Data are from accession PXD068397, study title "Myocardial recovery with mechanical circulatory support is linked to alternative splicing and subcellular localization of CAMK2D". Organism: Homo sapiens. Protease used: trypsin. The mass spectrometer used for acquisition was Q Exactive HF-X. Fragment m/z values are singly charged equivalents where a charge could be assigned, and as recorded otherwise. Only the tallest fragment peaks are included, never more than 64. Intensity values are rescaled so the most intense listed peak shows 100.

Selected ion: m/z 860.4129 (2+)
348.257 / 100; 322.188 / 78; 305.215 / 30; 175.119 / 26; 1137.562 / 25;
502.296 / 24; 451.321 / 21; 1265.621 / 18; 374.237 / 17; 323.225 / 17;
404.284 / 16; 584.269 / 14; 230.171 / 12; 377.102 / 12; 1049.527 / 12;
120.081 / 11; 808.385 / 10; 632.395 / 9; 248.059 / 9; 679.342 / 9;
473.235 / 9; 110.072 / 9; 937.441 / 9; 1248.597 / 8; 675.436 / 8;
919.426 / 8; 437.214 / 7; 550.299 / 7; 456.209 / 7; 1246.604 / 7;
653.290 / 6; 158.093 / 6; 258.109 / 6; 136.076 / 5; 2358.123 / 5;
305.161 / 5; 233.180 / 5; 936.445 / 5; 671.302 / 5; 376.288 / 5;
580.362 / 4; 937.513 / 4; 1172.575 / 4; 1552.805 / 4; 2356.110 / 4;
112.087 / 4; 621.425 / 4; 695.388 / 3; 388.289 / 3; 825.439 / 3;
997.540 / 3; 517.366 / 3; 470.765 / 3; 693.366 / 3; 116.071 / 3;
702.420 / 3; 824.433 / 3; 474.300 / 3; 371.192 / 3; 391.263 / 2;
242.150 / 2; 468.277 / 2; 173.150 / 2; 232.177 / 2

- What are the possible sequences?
    (+304.21)-C(+47.98)QSLQEELDFR [90%]

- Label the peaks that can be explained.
  112.087 is immonium R-NH3 | 120.081 is immonium F | 158.093 is y1-NH3 | 175.119 is y1 | 305.161 is y2-NH3 | 305.215 is cleaved tag | 322.188 is y2 | 371.192 is int LQE | 437.214 is y3 | 456.209 is b1 | 550.299 is y4 | 584.269 is b2 | 653.290 is b3-H2O | 671.302 is b3 | 679.342 is y5 | 808.385 is y6 | 919.426 is y7-NH3 | 936.445 is y7 | 1049.527 is y8 | 1246.604 is y10-H2O

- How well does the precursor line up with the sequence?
  Referenced to the computed m/z of 860.4126, the error is +0.4 ppm.